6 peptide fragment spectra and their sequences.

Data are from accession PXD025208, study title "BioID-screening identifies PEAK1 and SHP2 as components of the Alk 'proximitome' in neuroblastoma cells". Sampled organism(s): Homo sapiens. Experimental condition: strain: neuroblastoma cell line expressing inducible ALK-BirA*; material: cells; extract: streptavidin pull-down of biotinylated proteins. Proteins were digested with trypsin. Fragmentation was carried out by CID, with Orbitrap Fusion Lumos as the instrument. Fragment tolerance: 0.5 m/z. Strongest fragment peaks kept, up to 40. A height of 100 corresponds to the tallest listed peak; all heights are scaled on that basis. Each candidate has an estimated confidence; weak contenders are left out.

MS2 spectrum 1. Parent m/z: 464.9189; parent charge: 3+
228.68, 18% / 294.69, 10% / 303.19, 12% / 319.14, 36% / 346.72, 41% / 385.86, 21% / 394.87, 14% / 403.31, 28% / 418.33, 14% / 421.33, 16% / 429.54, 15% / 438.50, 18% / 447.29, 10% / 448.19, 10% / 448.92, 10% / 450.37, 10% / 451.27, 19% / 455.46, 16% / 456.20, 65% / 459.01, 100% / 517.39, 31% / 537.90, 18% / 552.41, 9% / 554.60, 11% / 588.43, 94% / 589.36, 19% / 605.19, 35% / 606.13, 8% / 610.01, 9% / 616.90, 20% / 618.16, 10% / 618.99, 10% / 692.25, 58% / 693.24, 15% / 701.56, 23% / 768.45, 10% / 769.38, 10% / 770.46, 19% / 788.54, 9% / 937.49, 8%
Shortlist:
* [+304.2071]-LVALSC[+45.9877]HGSR, 99%
Modified residues: a TMTpro tag on the N-terminus and methylthio (MMTS) blocking on C6; Precursor error: +0.8 ppm; Backbone bonds with an ion: 8 of 9; Residues whose order the peaks leave open: G8-S9
Marked peaks:
319.14 y3
456.20 y4
228.68 y4^2
605.19 y5
303.19 y5^2
692.25 y6
346.72 y6^2
403.31 y7^2
418.33 b1
517.39 b2
588.43 b3
701.56 b4
788.54 b5
394.87 b5^2
937.49 b6
537.90 b7^2
610.01 b9^2
385.86 b5-H2O^2
459.01 precursor-H2O^3
589.36 b3 isotope
606.13 y5 isotope
693.24 y6 isotope

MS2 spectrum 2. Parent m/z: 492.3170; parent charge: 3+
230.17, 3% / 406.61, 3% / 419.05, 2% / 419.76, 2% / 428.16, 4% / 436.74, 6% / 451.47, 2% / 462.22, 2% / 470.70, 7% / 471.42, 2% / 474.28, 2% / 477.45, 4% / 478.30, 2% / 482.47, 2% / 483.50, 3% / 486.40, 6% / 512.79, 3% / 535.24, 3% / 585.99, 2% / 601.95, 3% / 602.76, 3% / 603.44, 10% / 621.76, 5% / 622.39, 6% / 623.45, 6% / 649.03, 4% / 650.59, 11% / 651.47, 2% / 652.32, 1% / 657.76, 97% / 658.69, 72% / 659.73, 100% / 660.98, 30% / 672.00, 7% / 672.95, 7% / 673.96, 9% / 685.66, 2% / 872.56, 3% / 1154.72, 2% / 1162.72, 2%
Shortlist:
* [+304.2071]-GGALPPAK[+304.2071]R, 85%
* another sequence or form, 15%
Modified residues: a TMTpro tag on the N-terminus and a TMTpro tag on K8; Precursor error: +1.0 ppm; Backbone bonds with an ion: 2 of 8; Residues whose order the peaks leave open: G1-L4, P5-K8
Marked peaks:
872.56 y5
436.74 y5^2
603.44 b4
650.59 b8^2
486.40 precursor-H2O^3

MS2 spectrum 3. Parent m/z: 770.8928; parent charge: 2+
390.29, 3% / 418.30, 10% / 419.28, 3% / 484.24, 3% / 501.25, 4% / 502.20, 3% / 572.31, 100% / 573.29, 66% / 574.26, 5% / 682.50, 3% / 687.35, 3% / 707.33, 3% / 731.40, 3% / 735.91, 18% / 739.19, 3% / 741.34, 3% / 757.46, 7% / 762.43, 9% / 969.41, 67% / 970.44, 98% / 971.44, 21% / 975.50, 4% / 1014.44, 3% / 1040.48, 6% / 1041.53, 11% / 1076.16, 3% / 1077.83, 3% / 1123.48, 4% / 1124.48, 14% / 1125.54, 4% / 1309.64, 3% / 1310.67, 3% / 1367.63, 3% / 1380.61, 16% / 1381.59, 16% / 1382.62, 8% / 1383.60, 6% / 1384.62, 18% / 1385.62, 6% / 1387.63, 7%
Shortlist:
* [+304.2071]-LC[+45.9877]SSLDAPQTR, 99%
Modified residues: a TMTpro tag on the N-terminus and methylthio (MMTS) blocking on C2; Precursor error: +0.0 ppm; Backbone bonds with an ion: 5 of 10; Residues whose order the peaks leave open: C2-S4, P8-R11
Marked peaks:
501.25 y4
572.31 y5
687.35 y6
1123.48 y10
418.30 b1
741.34 b4
969.41 b6
1040.48 b7
484.24 y4-NH3
390.29 a1
419.28 b1 isotope

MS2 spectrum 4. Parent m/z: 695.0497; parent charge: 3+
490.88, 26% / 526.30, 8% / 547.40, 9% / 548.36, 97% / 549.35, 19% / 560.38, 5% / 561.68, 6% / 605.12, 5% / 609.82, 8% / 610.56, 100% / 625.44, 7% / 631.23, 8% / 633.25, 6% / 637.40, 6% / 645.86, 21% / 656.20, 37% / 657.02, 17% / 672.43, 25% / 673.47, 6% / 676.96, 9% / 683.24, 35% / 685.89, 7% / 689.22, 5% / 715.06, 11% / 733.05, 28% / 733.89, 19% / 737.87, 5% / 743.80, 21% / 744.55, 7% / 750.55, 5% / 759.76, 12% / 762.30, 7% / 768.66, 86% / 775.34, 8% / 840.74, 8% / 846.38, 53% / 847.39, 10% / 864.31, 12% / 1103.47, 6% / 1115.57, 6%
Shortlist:
* [+42.0106]-MTENSTSAPAAK[+304.2071]PK[+304.2071], 99%
Modified residues: acetylation on the N-terminus, a TMTpro tag on K12 and a TMTpro tag on K14; Precursor error: -0.2 ppm; Backbone bonds with an ion: 7 of 13; Residues whose order the peaks leave open: M1-E3, N4-S5, T6-S7, P9-A10, P13-K14
Marked peaks:
548.36 y2
490.88 y3^2
526.30 y4^2
610.56 y6^2
645.86 y7^2
840.74 y11^2
605.12 b5
864.31 b8
1103.47 b11
768.66 b12^2
759.76 b12-H2O^2 or b12-NH3^2
549.35 y2 isotope

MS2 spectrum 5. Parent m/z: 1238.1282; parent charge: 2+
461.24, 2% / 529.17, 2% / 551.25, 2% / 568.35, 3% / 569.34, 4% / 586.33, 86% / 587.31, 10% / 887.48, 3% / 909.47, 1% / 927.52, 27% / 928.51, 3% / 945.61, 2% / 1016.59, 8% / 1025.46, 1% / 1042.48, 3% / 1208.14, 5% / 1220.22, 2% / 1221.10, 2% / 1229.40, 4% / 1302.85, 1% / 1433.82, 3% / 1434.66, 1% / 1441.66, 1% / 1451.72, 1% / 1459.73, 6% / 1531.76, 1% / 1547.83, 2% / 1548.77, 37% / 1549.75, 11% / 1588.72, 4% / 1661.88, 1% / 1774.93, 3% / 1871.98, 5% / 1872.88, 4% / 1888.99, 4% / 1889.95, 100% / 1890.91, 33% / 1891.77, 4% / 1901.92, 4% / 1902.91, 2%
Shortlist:
* [+304.2071]-RIPSEEASQMDLLDGPGAER, 99%
Modified residues: a TMTpro tag on the N-terminus; Precursor error: +0.9 ppm; Backbone bonds with an ion: 9 of 19; Residues whose order the peaks leave open: P3-E5, A7-M10, G15-R20
Marked peaks:
586.33 y6
927.52 y9
1042.48 y10
1459.73 y14
1588.72 y15
1901.92 y18
461.24 b1
887.48 b5
1016.59 b6
1433.82 b10
1548.77 b11
1661.88 b12
1774.93 b13
1889.95 b14
568.35 y6-H2O
569.34 y6-NH3
909.47 y9-H2O
1025.46 y10-NH3
1441.66 y14-H2O
1531.76 b11-NH3
1871.98 b14-H2O
928.51 y9 isotope
1434.66 b10 isotope
1549.75 b11 isotope
1890.91 b14 isotope
1902.91 y18 isotope

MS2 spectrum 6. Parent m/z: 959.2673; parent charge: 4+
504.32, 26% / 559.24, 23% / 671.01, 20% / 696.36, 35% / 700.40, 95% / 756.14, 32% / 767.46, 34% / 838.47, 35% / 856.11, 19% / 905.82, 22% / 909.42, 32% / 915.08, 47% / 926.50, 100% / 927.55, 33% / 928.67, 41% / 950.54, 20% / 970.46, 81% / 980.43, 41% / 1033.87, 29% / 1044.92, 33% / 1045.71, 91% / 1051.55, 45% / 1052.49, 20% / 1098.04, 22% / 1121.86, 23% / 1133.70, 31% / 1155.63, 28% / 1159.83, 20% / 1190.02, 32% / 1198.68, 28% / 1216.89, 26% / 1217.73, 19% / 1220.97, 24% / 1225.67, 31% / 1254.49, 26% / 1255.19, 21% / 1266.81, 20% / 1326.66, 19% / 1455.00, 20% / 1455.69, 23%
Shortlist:
* [+304.2071]-AGAPVPEPPK[+304.2071]EEQQQALEQFAAAAAHSTPVR, 99%
Modified residues: a TMTpro tag on the N-terminus and a TMTpro tag on K10; Precursor error: +1.1 ppm; Backbone bonds with an ion: 18 of 30; Residues whose order the peaks leave open: A1-A3, P4-V5, P6-E7, P8-Q15, P29-V30
Marked peaks:
559.24 y5
696.36 y6
767.46 y7
838.47 y8
909.42 y9
980.43 y10
1051.55 y11
1198.68 y12
1326.66 y13
1455.69 y14
1045.71 y26^3
504.32 b3
700.40 b5
926.50 b7
1098.04 b15^2
1133.70 b16^2
1190.02 b17^2
1254.49 b18^2
1121.86 b27^3
1155.63 b28^3
1220.97 b30^3
905.82 y22^3 or b12^2
970.46 y24^3 or b13^2
1455.00 y24^2 or b22-NH3^2
927.55 b7 isotope
1052.49 y11 isotope